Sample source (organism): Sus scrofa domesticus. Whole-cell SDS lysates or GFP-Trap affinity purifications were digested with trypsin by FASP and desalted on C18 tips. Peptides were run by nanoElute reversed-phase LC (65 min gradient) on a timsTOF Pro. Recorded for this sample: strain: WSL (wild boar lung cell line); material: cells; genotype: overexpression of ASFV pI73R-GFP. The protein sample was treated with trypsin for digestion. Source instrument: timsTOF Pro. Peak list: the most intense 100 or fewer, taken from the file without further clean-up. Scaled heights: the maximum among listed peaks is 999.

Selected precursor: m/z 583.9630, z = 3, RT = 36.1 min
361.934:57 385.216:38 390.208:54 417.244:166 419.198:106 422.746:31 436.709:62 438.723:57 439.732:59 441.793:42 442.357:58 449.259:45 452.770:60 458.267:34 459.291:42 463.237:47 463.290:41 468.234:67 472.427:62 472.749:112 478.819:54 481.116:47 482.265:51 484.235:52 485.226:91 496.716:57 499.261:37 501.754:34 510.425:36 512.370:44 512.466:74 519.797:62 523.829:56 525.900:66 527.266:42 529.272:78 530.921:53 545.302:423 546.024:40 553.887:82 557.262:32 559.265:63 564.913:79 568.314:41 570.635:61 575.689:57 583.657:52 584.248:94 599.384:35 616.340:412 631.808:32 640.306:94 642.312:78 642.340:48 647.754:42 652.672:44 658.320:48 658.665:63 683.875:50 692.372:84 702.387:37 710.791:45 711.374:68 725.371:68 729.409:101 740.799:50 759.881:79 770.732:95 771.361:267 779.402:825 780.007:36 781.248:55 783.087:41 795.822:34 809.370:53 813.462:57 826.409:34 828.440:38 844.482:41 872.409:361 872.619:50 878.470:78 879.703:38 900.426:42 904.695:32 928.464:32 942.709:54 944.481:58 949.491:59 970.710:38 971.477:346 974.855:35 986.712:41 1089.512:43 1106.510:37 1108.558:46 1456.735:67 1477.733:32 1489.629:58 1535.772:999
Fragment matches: 417.244 -> y(3) +LER, 545.302 -> y(4) +Q, 616.340 -> y(5) +A, 779.402 -> y(6) +Y, 390.208 -> y(6)(2+), 878.470 -> y(7) +V, 1108.558 -> y(9) +ET, 1535.772 -> y(13), 642.312 -> b(6), 771.361 -> b(7) +E, 872.409 -> b(8) +T, 436.709 -> b(8)(2+), 971.477 -> b(9) +V, 759.881 -> y(13)-NH3(2+), 559.265 -> b(10)-NH3(2+), 658.320 -> b(12)-H2O(2+), 385.216 -> int. RVE
Hits:
* DVGDRVETVYAQLER: secure
Theoretical neutral mass: 1748.8693 Da
Explained intensity: 49%
Backbone bonds with an ion: 8 of 14
Measured neutral mass: 1748.867 Da
Order not fixed by the main ion series: D1-V2, G3-V6, L13-R15